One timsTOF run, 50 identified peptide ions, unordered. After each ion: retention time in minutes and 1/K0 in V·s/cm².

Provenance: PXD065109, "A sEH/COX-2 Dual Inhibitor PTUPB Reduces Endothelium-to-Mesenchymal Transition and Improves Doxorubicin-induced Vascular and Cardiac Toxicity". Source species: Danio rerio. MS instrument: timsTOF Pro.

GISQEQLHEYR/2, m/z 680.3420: 25.0 min, 1/K0 0.939
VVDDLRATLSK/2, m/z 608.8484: 63.0 min, 1/K0 0.907
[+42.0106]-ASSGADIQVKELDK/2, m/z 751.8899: 46.0 min, 1/K0 0.995
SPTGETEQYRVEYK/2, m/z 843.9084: 25.6 min, 1/K0 1.038
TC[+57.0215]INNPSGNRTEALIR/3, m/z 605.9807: 63.3 min, 1/K0 0.804
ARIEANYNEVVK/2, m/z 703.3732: 61.6 min, 1/K0 0.953
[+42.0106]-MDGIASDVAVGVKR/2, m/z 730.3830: 59.0 min, 1/K0 1.008
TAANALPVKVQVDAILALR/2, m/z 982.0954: 68.2 min, 1/K0 1.157
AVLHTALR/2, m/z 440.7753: 24.3 min, 1/K0 0.786
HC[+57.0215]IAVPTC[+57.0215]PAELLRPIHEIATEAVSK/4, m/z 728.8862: 69.1 min, 1/K0 0.909
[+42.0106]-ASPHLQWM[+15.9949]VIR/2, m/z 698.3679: 64.3 min, 1/K0 0.954
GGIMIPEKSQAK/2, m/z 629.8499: 26.4 min, 1/K0 0.930
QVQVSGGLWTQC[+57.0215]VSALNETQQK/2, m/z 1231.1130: 59.7 min, 1/K0 1.232
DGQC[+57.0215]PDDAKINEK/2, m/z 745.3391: 19.5 min, 1/K0 0.958
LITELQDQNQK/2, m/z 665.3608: 28.1 min, 1/K0 0.919
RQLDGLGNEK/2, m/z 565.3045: 21.5 min, 1/K0 0.862
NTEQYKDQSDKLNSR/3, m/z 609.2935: 19.4 min, 1/K0 0.836
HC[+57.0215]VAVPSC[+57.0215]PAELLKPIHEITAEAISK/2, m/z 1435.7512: 68.9 min, 1/K0 1.371
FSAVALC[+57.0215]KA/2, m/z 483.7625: 33.0 min, 1/K0 0.787
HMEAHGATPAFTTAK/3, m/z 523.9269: 24.0 min, 1/K0 0.824
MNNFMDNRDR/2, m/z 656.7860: 24.6 min, 1/K0 0.920
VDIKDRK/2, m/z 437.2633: 14.9 min, 1/K0 0.748
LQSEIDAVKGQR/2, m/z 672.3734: 24.7 min, 1/K0 0.955
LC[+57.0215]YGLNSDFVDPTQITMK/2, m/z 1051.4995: 64.6 min, 1/K0 1.163
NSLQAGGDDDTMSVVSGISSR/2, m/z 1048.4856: 53.1 min, 1/K0 1.140
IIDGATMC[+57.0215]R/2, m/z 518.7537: 25.7 min, 1/K0 0.815
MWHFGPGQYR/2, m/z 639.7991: 68.2 min, 1/K0 0.906
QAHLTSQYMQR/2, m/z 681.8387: 23.8 min, 1/K0 0.941
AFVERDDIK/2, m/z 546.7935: 24.4 min, 1/K0 0.856
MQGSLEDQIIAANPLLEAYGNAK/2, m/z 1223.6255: 67.4 min, 1/K0 1.270
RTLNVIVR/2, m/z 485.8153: 27.4 min, 1/K0 0.832
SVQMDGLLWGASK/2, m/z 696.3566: 67.0 min, 1/K0 0.945
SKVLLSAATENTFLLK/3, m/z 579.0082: 68.1 min, 1/K0 0.821
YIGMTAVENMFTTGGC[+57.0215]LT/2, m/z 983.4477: 65.6 min, 1/K0 1.131
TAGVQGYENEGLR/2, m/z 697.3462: 42.5 min, 1/K0 0.929
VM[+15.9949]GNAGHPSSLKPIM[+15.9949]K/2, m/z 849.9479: 21.9 min, 1/K0 1.023
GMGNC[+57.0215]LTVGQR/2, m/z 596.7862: 27.2 min, 1/K0 0.877
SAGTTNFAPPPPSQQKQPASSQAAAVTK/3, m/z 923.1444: 56.7 min, 1/K0 0.950
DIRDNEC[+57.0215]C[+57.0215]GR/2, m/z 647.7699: 17.7 min, 1/K0 0.877
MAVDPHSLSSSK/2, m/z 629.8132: 26.0 min, 1/K0 0.871
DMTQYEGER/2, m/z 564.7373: 23.1 min, 1/K0 0.852
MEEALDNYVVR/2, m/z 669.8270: 55.8 min, 1/K0 0.929
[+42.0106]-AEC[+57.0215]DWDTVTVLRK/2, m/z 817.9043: 59.2 min, 1/K0 1.043
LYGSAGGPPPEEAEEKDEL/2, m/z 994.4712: 50.6 min, 1/K0 1.116
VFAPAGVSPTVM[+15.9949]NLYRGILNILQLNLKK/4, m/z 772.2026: 69.8 min, 1/K0 1.009
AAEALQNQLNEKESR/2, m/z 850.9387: 24.8 min, 1/K0 1.058
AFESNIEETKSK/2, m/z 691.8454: 23.0 min, 1/K0 0.962
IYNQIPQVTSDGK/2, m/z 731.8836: 47.1 min, 1/K0 0.964
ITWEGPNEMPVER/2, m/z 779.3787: 57.3 min, 1/K0 0.985
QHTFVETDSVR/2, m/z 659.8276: 25.0 min, 1/K0 0.927